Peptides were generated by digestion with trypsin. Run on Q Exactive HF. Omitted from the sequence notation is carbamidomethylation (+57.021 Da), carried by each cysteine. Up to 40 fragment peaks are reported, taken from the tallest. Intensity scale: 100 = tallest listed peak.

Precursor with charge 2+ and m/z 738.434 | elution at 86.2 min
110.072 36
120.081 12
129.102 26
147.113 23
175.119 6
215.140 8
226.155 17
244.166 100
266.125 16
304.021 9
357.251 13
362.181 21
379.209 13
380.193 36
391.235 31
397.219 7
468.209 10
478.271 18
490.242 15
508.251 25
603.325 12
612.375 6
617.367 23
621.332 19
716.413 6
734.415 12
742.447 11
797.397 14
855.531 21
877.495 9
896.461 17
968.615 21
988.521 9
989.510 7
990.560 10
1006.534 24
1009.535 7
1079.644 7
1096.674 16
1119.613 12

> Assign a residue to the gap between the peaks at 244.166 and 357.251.
The difference is 113.085, which corresponds to leucine or isoleucine (L/I), residue mass 113.084.

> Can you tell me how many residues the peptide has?
Residue count: 13.

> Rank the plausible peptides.
EIHQILSQGLLPK
Assignment confidence: 99%
Lower-ranked matches: nothing close

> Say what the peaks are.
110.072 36 Imm-H
120.081 12 ?
129.102 26 y1-H2O
147.113 23 y1
175.119 6 ?
215.140 8 a2
226.155 17 y2-H2O
244.166 100 y2
266.125 16 int HQ
304.021 9 ?
357.251 13 y3
362.181 21 b3-H2O
379.209 13 int IHQ
380.193 36 b3
391.235 31 ?
397.219 7 ?
468.209 10 ?
478.271 18 ?
490.242 15 b4-H2O
508.251 25 b4
603.325 12 b5-H2O
612.375 6 ?
617.367 23 y11^2
621.332 19 b5
716.413 6 b6-H2O
734.415 12 b6
742.447 11 y7
797.397 14 ?
855.531 21 y8
877.495 9 ?
896.461 17 ?
968.615 21 y9
988.521 9 b9-H2O
989.510 7 b9-NH3
990.560 10 ?
1006.534 24 b9
1009.535 7 ?
1079.644 7 y10-NH3
1096.674 16 y10
1119.613 12 b10

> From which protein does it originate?
Cell division protein (tou1, A0AAI8MP81), residues 115 to 127.

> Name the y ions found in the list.
y1, y2, y3, y7, y8, y9, y10 and y11.

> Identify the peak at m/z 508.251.
It is b4 at m/z 508.251: the first 4 residues (EIHQ), charge 1+.